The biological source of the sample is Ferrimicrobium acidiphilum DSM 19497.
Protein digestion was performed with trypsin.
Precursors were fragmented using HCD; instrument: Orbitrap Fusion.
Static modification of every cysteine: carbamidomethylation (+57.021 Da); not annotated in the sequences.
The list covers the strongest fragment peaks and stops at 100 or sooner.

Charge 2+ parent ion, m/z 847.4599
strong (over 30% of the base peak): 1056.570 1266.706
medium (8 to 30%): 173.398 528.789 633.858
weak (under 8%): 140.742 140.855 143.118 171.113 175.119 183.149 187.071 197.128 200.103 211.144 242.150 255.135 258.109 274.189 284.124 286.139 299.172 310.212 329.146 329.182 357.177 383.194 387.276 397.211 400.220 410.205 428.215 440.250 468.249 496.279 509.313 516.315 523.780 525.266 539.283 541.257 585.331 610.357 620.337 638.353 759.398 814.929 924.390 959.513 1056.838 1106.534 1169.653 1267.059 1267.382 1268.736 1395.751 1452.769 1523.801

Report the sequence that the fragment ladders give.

The precursor ion at m/z 847.4599 carries charge 2+, so its neutral mass is 1692.905 Da.

y series, C-terminal end first, starting from the mass of water plus a proton (19.018):
y1 175.119: +156.101 = R
y2 274.189: +99.070 = V
y3 387.276: +113.087 = L/I
y4 516.315: +129.039 = tentatively E
y6 759.398: +243.083 = a gap, perhaps D + Q, or E + N, or G + W
y8 959.513: +200.115 = a gap, perhaps L/I + S, or T + V
y9 1056.570: +97.057 = P
y10 1169.653: +113.083 = L/I
y11 1266.706: +97.053 = P
y12 1395.751: +129.045 = E
y13 1452.769: +57.018 = G
y14 1523.801: +71.032 = A
Going from the last y ion to the whole peptide (MH+): 170.11 = a gap, perhaps A + V, or G + L/I

The b ladder begins at 1.007 (a proton) and is read from the N-terminus:
b2 171.113: +170.106 = a gap, perhaps A + V, or G + L/I
b3 242.150: +71.037 = A
b4 299.172: +57.022 = G
b5 428.215: +129.043 = E
b6 525.266: +97.051 = P
b7 638.353: +113.087 = L/I

So far the sequence reads {170.106}AGEPLP{200.115}{243.083}{129.039}LVR, with masses in place of the unread parts. Any L could be I.

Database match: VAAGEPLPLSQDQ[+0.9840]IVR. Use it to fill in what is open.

The gap of 170.106 is VA, calculated 170.106.
The gap of 200.115 is LS, calculated 200.116.
The gap of 243.083 is QD, calculated 243.086.
The gap of 129.039 is Q[+0.9840], calculated 129.043.
Peptide mass: 1692.905 Da (calculated).

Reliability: 0.95
Ions assigned:
y1+ 175.12
y2+ 274.19
y3+ 387.28
y4+ 516.32
y6+ 759.40
y8+ 959.51
y9+ 1056.57
y9++ 528.79
y10+ 1169.65
y10++ 585.33
y11+ 1266.71
y11++ 633.86
y12+ 1395.75
y13+ 1452.77
y14+ 1523.80
b2+ 171.11
b3+ 242.15
b4+ 299.17
b5+ 428.22
b6+ 525.27
b7+ 638.35
b5-H2O+ 410.21
b7-H2O+ 620.34
a2+ 143.12
a5+ 400.22
a7+ 610.36
int PL-CO 183.15
int GE 187.07
int AAG 200.10
int PL 211.14
int AGE 258.11
int GEP 284.12
int AAGE 329.15
int LSQ 329.18
int GEPL 397.21